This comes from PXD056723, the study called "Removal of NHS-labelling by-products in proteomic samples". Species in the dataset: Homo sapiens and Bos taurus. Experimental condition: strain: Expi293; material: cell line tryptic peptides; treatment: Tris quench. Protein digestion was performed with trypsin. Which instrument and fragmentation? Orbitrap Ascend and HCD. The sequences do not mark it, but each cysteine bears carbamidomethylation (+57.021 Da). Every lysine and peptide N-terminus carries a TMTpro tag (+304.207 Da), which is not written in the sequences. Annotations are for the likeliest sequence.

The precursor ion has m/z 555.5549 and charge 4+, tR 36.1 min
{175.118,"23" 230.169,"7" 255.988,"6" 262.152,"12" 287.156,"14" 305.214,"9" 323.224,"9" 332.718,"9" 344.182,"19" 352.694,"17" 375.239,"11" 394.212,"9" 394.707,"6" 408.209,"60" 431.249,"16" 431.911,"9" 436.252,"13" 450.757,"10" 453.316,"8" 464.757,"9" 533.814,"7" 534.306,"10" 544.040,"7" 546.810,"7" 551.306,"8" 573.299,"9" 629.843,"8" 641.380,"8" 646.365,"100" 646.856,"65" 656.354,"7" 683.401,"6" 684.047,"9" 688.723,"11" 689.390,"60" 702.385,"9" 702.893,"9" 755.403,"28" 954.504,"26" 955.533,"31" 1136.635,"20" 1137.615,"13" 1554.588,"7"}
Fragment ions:
y1 +R 175.118
y3^2 +GK 332.718
y7^2 533.814
y9^2 +PQ 646.365
y9^3 431.249
b1 +M 436.252
b2^2 +H 287.156
b3^2 +N 344.182
b4^2 +Q 408.209
b5^2 +I 464.757
prec-NH3^4 551.306
tag ion 305.214
Candidates:
1) MHNQIPQVTSDGKR	high, 99%
Mods: only the fixed ones
Formula: C82[13C]14H161N25[15N]4O28S
Monoisotopic mass: 2218.2138 Da
Share of listed intensity explained: 39%
Backbone bonds with an ion: 8 of 13
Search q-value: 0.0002
Protein match: ATP-dependent RNA helicase DDX1 (DDX1, Q92499)
Position in protein: 387-400
Taxon: Homo sapiens
Measured neutral mass: 2218.190 Da
Stretches of unproven order: P6-Q7, V8-D11, G12-K13